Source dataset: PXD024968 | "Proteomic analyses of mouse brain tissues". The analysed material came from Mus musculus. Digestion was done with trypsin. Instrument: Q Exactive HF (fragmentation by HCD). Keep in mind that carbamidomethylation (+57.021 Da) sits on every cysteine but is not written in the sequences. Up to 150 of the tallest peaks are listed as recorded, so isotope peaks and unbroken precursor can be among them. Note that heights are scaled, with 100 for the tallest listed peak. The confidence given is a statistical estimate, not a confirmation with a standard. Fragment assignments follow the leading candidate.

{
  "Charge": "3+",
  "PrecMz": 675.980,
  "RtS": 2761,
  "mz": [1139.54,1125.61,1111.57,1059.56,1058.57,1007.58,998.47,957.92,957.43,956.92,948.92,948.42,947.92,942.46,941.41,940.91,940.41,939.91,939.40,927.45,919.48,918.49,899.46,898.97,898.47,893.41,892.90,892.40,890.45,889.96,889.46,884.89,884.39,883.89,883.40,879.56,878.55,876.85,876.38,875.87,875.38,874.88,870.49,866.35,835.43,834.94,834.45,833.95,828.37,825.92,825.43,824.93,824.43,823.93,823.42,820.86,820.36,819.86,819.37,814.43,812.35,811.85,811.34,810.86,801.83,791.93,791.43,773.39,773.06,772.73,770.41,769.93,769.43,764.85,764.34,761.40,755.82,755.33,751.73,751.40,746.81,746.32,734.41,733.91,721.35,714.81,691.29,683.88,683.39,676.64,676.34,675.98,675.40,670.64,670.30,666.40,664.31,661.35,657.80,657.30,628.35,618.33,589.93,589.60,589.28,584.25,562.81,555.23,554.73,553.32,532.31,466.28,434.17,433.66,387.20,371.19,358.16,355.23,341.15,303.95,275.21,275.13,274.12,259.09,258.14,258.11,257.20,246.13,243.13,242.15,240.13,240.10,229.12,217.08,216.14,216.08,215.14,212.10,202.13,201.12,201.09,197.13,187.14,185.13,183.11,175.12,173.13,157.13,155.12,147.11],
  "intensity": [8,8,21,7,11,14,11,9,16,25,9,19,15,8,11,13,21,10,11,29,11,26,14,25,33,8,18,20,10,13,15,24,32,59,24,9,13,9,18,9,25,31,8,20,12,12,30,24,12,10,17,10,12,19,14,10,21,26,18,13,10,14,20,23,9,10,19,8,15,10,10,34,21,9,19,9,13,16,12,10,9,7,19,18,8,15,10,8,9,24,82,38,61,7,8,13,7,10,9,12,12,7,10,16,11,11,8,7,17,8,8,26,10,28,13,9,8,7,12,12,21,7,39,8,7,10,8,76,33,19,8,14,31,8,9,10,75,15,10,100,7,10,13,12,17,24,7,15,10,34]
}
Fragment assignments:
147.11,y1
215.14,a2
216.14,a2 M+1
243.13,b2
257.20,y2-H2O
258.14,y4-NH3++
275.21,y2
371.19,b3
532.31,y4
657.30,y11++
657.80,y11++ M+1
661.35,y5
670.30,parent-NH3+++
675.98,parent+++
714.81,y12++
755.33,y13-H2O++
755.82,y13-NH3++
764.34,y13++
764.85,y13++ M+1
819.37,y14-H2O++
819.86,y14-NH3++
820.36,y14-NH3++ M+1
820.86,y14-NH3++ M+2
828.37,y14++
883.40,y15-H2O++
883.89,y15-NH3++
884.39,y15-NH3++ M+1
884.89,y15-NH3++ M+2
892.40,y15++
892.90,y15++ M+1
918.49,y8
940.41,b16++
940.91,b16++ M+1
941.41,b16++ M+2
947.92,y16-H2O++
948.42,y16-NH3++
948.92,y16-NH3++ M+1
956.92,y16++
Assignment: LEQQVDDLEGSLEQEKK with a calcium ion in place of two protons (+37.947 Da); the site is not settled, fairly high
Measured neutral mass: 2024.918 Da